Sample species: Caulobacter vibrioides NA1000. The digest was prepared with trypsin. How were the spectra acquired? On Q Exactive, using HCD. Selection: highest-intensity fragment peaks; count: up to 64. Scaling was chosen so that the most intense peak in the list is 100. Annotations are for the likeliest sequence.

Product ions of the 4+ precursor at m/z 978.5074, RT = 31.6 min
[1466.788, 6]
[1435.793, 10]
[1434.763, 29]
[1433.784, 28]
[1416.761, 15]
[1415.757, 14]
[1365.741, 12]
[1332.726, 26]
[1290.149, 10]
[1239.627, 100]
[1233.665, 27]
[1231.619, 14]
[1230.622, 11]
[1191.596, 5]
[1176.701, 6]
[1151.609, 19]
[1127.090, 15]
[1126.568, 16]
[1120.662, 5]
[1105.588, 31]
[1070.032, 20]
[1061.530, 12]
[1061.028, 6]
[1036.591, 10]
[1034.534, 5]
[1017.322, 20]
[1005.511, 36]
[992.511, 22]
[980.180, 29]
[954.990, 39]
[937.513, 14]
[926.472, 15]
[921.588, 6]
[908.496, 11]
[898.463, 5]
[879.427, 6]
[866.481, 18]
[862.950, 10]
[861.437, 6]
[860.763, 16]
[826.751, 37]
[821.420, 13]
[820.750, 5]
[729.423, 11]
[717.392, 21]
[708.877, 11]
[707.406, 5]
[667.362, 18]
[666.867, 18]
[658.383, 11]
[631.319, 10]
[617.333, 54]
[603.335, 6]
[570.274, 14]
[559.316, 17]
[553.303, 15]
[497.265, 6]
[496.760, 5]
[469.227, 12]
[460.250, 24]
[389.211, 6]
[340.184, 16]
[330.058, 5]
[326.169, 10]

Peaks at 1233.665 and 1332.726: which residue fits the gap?
With a residue mass of 99.068, valine (V) matches the gap of 99.061.

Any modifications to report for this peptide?
Modifications to report: none.

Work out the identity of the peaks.
389.211 -> y4; 460.250 -> y5 +A; 559.316 -> y6 +V; 658.383 -> y7 +V; 729.423 -> y8 +A; 866.481 -> y9 +H; 937.513 -> y10 +A; 1036.591 -> y11 +V; 1151.609 -> y12 +D; 1365.741 -> y14 +TI; 1466.788 -> y15 +T; 926.472 -> y19²⁺; 954.990 -> y20²⁺ +G; 1005.511 -> y21²⁺ +T; 1070.032 -> y22²⁺ +E; 1126.568 -> y23²⁺ +L; 1239.627 -> y25²⁺ +PE; 826.751 -> y25³⁺; 1290.149 -> y26²⁺ +T; 326.169 -> b3 +PDL; 631.319 -> b6 +PAH; 879.427 -> b8 +FT; 992.511 -> b9 +L; 496.760 -> b9²⁺; 1105.588 -> b10 +L; 553.303 -> b10²⁺; 1233.665 -> b11 +Q; 617.333 -> b11²⁺; 1332.726 -> b12 +V; 666.867 -> b12²⁺; 1433.784 -> b13 +T; 717.392 -> b13²⁺; 1061.530 -> b30³⁺; 1061.028 -> y22-H2O²⁺; 1230.622 -> y25-H2O²⁺; 1415.757 -> b13-H2O; 1416.761 -> b13-NH3; 708.877 -> b13-NH3²⁺; 821.420 -> b15-H2O²⁺; 340.184 -> internal PEL; 469.227 -> internal PELE; 570.274 -> internal PELET; 497.265 -> b9²⁺ iso1

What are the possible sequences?
#1 PDLPAHFTLLQVTPELETGGAEQTTIDVAHAVVAQGGK (very strong)

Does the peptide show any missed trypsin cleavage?
No site was missed.